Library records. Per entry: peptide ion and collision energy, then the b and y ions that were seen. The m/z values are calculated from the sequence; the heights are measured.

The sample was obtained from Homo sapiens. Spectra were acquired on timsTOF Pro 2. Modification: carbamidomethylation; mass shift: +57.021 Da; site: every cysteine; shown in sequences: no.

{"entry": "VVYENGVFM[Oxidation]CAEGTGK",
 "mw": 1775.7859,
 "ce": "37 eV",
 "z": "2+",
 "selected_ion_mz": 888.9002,
 "peak_mz": [491.2460, 491.2500, 562.2831, 605.2930, 662.3144, 722.3138, 761.3828, 869.3492, 908.4512, 1016.4176, 1055.4867, 1172.5074, 1286.5504, 1286.5544, 1415.5930],
 "h": [75, 100, 37, 54, 50, 60, 19, 10, 36, 44, 19, 32, 44, 50, 40],
 "ann": ["y5", "b4", "y6", "b5", "b6", "y7", "b7", "y8", "b8", "y9", "b9", "y11", "y12", "b11", "y13"]}

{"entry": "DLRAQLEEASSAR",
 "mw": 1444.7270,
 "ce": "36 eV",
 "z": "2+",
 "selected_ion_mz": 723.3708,
 "peak_mz": [385.2194, 420.2201, 491.2572, 584.3151, 749.3424, 862.4265, 955.4843, 990.4850, 1061.5222, 1113.5535, 1200.5854],
 "h": [62, 80, 100, 41, 55, 57, 88, 35, 27, 66, 28],
 "ann": ["b3", "y4", "y5", "b5", "y7", "y8", "b8", "y9", "y10", "b10", "b11"]}

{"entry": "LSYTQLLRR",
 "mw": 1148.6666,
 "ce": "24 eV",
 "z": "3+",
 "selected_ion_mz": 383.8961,
 "peak_mz": [393.7509, 444.3041, 475.2825, 518.7985, 557.3882, 685.4468, 786.4944],
 "h": [48, 51, 37, 100, 24, 68, 14],
 "ann": ["y6^2", "y3", "y7^2", "y8^2", "y4", "y5", "y6"]}

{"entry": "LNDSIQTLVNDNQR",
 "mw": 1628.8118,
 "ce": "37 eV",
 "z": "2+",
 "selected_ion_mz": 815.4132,
 "peak_mz": [343.1612, 532.2474, 543.2773, 646.2903, 745.3588, 772.3835, 858.4428, 885.4677, 959.4905, 1087.5491, 1200.6332],
 "h": [52, 100, 46, 92, 48, 66, 99, 39, 48, 12, 45],
 "ann": ["b3", "y4", "b5", "y5", "y6", "b7", "y7", "b8", "y8", "y9", "y10"]}

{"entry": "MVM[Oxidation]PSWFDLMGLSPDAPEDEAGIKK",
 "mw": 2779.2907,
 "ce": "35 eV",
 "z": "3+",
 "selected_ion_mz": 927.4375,
 "peak_mz": [231.1162, 378.1516, 529.2798, 562.2364, 678.8357, 763.8885, 829.4087, 895.3841, 986.5153, 1010.4110, 1110.0381, 1172.5793, 1202.0804, 1269.6321, 1275.5981, 1356.6642],
 "h": [48, 62, 45, 66, 44, 65, 33, 23, 24, 36, 49, 65, 42, 25, 100, 54],
 "ann": ["b2", "b3", "y10^2", "b5", "y13^2", "y15^2", "y16^2", "b7", "y9", "b8", "y20^2", "y11", "y22^2", "y12", "y23^2", "y13"]}

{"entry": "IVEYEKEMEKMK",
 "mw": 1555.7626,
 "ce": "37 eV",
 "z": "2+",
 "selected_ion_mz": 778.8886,
 "peak_mz": [278.1533, 342.2024, 406.2483, 505.2657, 535.2908, 634.3083, 666.3314, 795.3739, 923.4689, 1022.4863, 1052.5115, 1151.5289, 1215.5748, 1279.6239, 1344.6174, 1410.6643],
 "h": [75, 100, 92, 53, 62, 73, 27, 95, 53, 44, 52, 87, 42, 64, 35, 35],
 "ann": ["y2", "b3", "y3", "b4", "y4", "b5", "y5", "y6", "y7", "b8", "y8", "b9", "y9", "b10", "y10", "b11"]}

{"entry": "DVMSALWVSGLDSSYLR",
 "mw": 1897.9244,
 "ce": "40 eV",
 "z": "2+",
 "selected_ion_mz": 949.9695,
 "peak_mz": [288.2030, 346.1431, 433.1751, 451.2664, 504.2122, 538.2984, 617.2963, 625.3304, 740.3574, 803.3756, 853.4414, 902.4440, 910.4629, 989.4761, 997.4949, 1096.5634, 1159.5817, 1274.6085, 1282.6426, 1395.7267],
 "h": [28, 11, 34, 19, 21, 21, 100, 57, 16, 30, 10, 43, 36, 12, 52, 34, 21, 12, 17, 27],
 "ann": ["y2", "b3", "b4", "y3", "b5", "y4", "b6", "y5", "y6", "b7", "y7", "b8", "y8", "b9", "y9", "y10", "b11", "b12", "y11", "y12"]}

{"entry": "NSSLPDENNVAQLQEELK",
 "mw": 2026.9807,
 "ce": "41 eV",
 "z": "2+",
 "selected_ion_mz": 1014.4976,
 "peak_mz": [289.1143, 402.1983, 518.2820, 614.2780, 646.3406, 759.4247, 857.3635, 958.5204, 1057.5887, 1070.4749, 1285.6747],
 "h": [52, 34, 20, 25, 100, 60, 29, 50, 37, 17, 34],
 "ann": ["b3", "b4", "y4", "b6", "y5", "y6", "b8", "y8", "y9", "b10", "y11"]}

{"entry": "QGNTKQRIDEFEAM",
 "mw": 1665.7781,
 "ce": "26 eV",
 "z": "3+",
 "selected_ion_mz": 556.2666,
 "peak_mz": [221.0954, 521.2755, 585.7968, 633.8110, 657.3315, 659.3309, 684.3348, 723.8522, 759.3708, 813.4326, 926.5167, 1010.4612],
 "h": [55, 41, 36, 58, 40, 100, 25, 50, 49, 31, 24, 18],
 "ann": ["y2", "b9^2", "b10^2", "y10^2", "b6", "b11^2", "y11^2", "b12^2", "b13^2", "b7", "b8", "y8"]}

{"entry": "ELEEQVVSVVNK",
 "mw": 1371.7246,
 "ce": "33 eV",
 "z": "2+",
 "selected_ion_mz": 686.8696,
 "peak_mz": [243.1339, 261.1557, 360.2242, 372.1765, 459.2926, 546.3246, 629.2777, 645.3930, 728.3461, 744.4614, 827.4146, 872.5200, 914.4465, 1001.5626, 1112.5834, 1130.6052],
 "h": [59, 25, 27, 11, 14, 100, 21, 90, 26, 64, 25, 19, 16, 24, 18, 26],
 "ann": ["b2", "y2", "y3", "b3", "y4", "y5", "b5", "y6", "b6", "y7", "b7", "y8", "b8", "y9", "b10", "y10"]}